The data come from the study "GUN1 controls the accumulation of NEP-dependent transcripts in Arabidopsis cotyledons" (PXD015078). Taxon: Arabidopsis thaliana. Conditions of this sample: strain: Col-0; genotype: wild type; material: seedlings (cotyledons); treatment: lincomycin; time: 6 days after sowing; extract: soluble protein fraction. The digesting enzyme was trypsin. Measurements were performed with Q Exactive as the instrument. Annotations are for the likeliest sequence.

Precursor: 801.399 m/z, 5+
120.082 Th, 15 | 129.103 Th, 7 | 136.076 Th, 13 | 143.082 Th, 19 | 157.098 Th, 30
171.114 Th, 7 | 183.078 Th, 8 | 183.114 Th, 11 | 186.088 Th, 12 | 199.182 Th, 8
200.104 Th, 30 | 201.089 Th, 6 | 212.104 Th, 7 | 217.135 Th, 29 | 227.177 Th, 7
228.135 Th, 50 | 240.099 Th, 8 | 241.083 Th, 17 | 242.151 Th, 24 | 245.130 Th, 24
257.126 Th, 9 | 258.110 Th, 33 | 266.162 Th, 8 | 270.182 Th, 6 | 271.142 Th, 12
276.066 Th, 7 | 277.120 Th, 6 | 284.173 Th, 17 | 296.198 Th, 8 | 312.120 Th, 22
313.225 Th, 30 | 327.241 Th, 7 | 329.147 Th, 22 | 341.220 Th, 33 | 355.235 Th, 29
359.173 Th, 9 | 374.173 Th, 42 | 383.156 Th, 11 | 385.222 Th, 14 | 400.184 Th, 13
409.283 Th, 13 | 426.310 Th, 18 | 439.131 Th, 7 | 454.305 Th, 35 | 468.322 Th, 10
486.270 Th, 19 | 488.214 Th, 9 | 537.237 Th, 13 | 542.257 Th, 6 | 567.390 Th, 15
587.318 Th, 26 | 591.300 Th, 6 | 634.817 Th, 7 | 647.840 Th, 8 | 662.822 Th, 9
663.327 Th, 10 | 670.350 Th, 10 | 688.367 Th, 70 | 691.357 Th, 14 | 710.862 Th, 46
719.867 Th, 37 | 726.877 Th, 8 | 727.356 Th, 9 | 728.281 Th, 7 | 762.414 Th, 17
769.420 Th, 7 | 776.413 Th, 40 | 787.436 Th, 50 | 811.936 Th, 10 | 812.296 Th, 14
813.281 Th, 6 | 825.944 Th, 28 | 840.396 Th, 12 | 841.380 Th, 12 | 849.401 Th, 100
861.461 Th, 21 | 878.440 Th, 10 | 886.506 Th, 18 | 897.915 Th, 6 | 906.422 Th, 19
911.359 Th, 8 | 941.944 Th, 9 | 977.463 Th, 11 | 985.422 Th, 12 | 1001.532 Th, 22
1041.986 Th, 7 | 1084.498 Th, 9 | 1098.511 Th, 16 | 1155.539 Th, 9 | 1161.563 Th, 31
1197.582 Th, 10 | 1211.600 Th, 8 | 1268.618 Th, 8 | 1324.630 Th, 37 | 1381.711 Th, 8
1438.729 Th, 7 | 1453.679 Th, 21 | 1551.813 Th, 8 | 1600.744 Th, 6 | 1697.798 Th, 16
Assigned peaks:
ion	m/z
y2 +HK	284.173
y3 +T	385.222
y4 +T	486.270
y5 +T	587.318
y6 +T	688.367
y7 +V	787.436
y8 +V	886.506
y9 +D	1001.532
y10 +C[+57.0215]	1161.563
y11 +Y	1324.630
y11^2+	662.822
y12 +E	1453.679
y13 +F	1600.744
y14 +P	1697.798
y14^2+	849.401
y15^2+ +N	906.422
y16^2+ +A	941.944
y17^2+ +A	977.463
y18^2+ +E	1041.986
b2 +VG	157.098
b3 +A	228.135
b4 +L	341.220
b5 +L	454.305
b6 +L	567.390
b11^2+	591.300
b12^2+ +I	647.840
b13 +S	1381.711
b13^2+	691.357
b14 +G	1438.729
b14^2+	719.867
b15 +L	1551.813
b15^2+	776.413
b16^2+ +V	825.944
b17^2+ +A	861.461
y2-18	266.162
y6-18	670.350
y7-18	769.420
y14-18^2+	840.396
y15-17^2+	897.915
b14-18^2+	710.862
a2	129.103
a4	313.225
a5	426.310
int(AA)	143.082
int(GL)	171.114
int(EA-18)	183.078
int(AN)	186.088
int(LL-28)	199.182
int(AQ)	200.104
int(EA)	201.089
int(NP)	212.104
int(PF-28)	217.135
int(LL)	227.177
int(QE-18)	240.099
int(GAL)	242.151
int(PF)	245.130
int(AAN)	257.126
int(QE)	258.110
int(GLV)	270.182
int(AAQ)	271.142
int(C[+57.0215]D)	276.066
int(FE)	277.120
int(AQE)	329.147
int(GALL)	355.235
int(NPF)	359.173
int(PFE)	374.173
int(AAQE)	400.184
int(YC[+57.0215]D)	439.131
int(NPFE)	488.214
int(PFEY)	537.237
int(PFEYC[+57.0215]D)	812.296
Imm-F	120.082
Imm-Y	136.076
y11^2+ iso1	663.327
Rank 1: VGALLLC[+57.0215]DMAHISGLVAAQEAANPFEYC[+57.0215]DVVTTTTHK (firm, 99%)
Elemental formula: C174H276N46O56S3; Calculated monoisotopic mass: 4001.9325 Da; Share of listed intensity explained: 84%; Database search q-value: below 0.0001